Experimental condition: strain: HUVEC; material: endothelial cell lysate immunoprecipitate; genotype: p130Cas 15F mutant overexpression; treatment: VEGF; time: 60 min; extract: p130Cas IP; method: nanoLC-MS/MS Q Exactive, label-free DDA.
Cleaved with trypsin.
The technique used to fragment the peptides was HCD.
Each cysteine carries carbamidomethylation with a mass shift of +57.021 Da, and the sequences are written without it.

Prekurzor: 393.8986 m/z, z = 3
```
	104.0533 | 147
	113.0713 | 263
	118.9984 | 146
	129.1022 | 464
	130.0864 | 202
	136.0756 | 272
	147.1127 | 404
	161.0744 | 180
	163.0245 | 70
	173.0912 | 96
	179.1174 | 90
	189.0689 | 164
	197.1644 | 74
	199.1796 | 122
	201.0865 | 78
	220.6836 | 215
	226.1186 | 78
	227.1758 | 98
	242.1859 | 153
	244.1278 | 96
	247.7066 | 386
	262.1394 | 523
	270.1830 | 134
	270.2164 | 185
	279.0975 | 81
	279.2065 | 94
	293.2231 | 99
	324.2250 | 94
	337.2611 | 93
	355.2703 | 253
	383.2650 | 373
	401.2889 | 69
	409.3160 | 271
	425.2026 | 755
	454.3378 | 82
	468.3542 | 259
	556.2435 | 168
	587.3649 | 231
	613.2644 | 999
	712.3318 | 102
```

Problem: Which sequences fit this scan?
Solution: LKILVGMYDK
Est. probability: 99%

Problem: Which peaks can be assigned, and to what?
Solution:
- y1+, 147.1127
- y2+, 262.1394
- y3+, 425.2026
- y4+, 556.2435
- y5+, 613.2644
- y6+, 712.3318
- b2+, 242.1859
- b3+, 355.2703
- b4+, 468.3542
- y1-H2O+, 129.1022
- y1-NH3+, 130.0864
- y2-H2O+, 244.1278
- b3-H2O+, 337.2611
- internal-GM-CO, 161.0744
- internal-GM, 189.0689
- internal-IL-CO, 199.1796
- internal-IL, 227.1758
- internal-LVG, 270.1830
- internal-YD, 279.0975
- internal-ILVG, 383.2650
- internal-KILV, 454.3378
- imm(M), 104.0533
- imm(Y), 136.0756

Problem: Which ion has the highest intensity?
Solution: That's y5+ at m/z 613.2644, in other words the last 5 residues (GMYDK), charge 1+.